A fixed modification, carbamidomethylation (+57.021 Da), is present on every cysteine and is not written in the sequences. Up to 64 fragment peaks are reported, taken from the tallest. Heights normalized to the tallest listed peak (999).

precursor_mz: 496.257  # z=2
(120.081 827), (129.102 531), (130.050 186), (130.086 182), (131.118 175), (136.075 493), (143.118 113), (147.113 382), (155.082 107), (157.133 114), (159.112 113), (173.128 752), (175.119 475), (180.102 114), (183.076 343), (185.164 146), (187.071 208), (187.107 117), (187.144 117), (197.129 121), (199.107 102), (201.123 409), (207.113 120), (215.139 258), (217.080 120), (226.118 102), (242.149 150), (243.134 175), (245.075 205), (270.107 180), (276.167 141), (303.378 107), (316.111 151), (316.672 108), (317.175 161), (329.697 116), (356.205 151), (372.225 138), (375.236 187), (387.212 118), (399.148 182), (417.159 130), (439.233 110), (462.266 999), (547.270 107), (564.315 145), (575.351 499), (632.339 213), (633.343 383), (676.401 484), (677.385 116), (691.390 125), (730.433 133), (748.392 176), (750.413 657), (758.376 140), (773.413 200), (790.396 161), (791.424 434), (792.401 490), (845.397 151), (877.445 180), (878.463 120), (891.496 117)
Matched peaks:
175.119,y1
276.167,y2
375.236,y3
462.266,y4
575.351,y5
676.401,y6
791.424,y7
130.050,b1
316.111,b3
417.159,b4
329.697,y6-H2O²⁺
773.413,y7-H2O
387.212,y7-H2O²⁺
183.076,b2-H2O
399.148,b4-H2O
Candidate: [Acetyl]-SADTLSVTR, probability 99%
Formula: C40H70N12O17
Source protein: Sperm-associated antigen 8 (SPAG8, A0A2B4SLZ0)
Taxon: Stylophora pistillata
Measured neutral mass: 990.499 Da
Order not fixed by the main ion series: none

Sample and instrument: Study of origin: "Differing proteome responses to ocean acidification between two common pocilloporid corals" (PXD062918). This one is from Stylophora pistillata. The sample: material: whole body tissue; treatment: seawater pCO2 ~940 ppm; time: 62 days; medium: seawater at 28 C; method: Q Exactive HF, label-free. Enzyme used for proteolysis: trypsin. The method of fragmentation was HCD.